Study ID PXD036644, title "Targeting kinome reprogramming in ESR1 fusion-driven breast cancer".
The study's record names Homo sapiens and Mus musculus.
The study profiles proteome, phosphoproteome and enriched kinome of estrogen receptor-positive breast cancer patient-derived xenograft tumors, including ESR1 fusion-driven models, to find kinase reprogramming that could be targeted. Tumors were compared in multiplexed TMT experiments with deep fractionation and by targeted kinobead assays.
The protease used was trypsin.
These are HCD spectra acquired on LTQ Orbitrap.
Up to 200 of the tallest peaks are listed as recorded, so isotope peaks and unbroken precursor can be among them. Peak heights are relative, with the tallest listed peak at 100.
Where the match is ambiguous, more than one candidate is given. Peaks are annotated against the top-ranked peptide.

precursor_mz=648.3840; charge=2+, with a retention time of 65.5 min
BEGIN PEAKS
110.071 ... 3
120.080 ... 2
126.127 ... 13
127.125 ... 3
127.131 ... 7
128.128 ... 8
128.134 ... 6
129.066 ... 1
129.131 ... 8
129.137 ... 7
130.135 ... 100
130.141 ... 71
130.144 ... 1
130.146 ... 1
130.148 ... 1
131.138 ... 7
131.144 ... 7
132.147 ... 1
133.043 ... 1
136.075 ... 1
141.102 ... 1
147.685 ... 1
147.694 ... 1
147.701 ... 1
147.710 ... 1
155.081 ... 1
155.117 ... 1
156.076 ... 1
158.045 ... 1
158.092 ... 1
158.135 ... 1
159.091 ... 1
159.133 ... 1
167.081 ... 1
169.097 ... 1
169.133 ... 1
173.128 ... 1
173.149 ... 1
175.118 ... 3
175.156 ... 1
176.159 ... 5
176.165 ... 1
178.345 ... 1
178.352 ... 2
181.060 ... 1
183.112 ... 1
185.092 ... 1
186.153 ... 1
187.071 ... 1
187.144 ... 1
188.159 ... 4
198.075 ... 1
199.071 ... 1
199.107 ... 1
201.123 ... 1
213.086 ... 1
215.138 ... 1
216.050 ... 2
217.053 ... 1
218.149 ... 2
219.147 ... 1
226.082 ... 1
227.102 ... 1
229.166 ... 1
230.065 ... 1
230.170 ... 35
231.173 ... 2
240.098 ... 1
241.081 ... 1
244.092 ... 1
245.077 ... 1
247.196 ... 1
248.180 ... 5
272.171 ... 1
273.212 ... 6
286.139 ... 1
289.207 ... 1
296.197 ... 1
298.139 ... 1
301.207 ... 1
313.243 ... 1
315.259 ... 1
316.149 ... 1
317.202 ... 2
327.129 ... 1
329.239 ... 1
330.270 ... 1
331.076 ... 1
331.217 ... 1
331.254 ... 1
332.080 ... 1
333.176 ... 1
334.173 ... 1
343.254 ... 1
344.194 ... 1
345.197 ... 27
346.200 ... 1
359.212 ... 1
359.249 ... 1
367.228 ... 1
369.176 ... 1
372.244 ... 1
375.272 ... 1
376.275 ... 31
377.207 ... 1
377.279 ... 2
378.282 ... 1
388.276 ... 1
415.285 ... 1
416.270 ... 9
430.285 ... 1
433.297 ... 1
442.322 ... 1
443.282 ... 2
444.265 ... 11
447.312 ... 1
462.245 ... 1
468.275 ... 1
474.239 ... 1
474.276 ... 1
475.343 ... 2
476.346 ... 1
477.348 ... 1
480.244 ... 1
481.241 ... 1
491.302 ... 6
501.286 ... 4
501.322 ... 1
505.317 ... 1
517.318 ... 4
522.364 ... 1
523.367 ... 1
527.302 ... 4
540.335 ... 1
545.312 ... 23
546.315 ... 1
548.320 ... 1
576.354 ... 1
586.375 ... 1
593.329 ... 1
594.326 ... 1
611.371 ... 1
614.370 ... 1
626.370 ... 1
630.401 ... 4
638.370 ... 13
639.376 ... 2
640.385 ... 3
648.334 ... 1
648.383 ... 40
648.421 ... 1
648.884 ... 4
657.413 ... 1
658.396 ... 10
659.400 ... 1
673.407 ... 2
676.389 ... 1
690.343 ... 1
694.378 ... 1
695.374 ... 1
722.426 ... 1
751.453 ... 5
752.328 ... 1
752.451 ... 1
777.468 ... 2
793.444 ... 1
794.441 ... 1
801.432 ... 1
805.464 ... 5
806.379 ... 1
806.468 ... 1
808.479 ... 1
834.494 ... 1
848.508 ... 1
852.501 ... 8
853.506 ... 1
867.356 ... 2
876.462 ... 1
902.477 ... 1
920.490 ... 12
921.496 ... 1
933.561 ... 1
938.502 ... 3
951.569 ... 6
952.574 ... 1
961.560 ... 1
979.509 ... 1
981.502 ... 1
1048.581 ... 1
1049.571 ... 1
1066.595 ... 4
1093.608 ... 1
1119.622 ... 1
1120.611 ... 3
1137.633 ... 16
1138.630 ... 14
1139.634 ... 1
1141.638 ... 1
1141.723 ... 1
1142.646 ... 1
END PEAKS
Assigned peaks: 130.135 reporter ion, 130.141 reporter ion, 648.383 prec^2, 230.170 whole tag, 376.275 y1, 345.197 b1, 545.312 b3, 126.127 reporter ion, 638.370 y3, 920.490 b6, 444.265 b2, 658.396 b4, 416.270 a2, 852.501 y5, 129.131 reporter ion, 128.128 reporter ion, 127.131 reporter ion, 131.144 reporter ion, 129.137 reporter ion, 131.138 reporter ion, 128.134 reporter ion, 491.302 y2, 951.569 y6, 751.453 y4, 805.464 b5, 630.401 a4, 527.302 b3-H2O, 517.318 a3, 648.884 prec^2 isotope, 127.125 reporter ion, 640.385 b4-H2O, 377.279 y1 isotope, 120.080 immonium F, 639.376 y3 isotope, 317.202 a1, 231.173 whole tag isotope, 777.468 a5, 130.146 reporter ion, 201.123 int VT, 921.496 b6 isotope, 130.144 reporter ion, 546.315 b3 isotope, 215.138 int TI, 187.144 int TI-CO, 346.200 b1 isotope, 659.400 b4 isotope, 130.148 reporter ion, 359.249 y1-NH3, 853.506 y5 isotope, 474.276 y2-NH3, 378.282 y1 2nd isotope, 952.574 y6 isotope, 367.228 y4-H2O^2, 806.468 b5 isotope, 752.451 y4 isotope, 183.112 int VT-H2O, 173.128 int VT-CO, 834.494 y5-H2O, 902.477 b6-H2O, 132.147 reporter ion isotope, 933.561 y6-H2O
Candidate: [+229.1629]-DVTIFDK[+229.1629], 0.99
Mods: a TMT 6/10/11-plex tag on the N-terminus and a TMT 6/10/11-plex tag on K7; Chemical formula: C54[13C]8H100N10[15N]2O17; Calculated mass: 1294.7538 Da; Mass error: -0.3 ppm; Share of listed intensity explained: 77%; Bonds covered: 6 of 6; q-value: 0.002; Organism: Homo sapiens; Observed mass: 1294.753 Da; Residues whose order the peaks leave open: none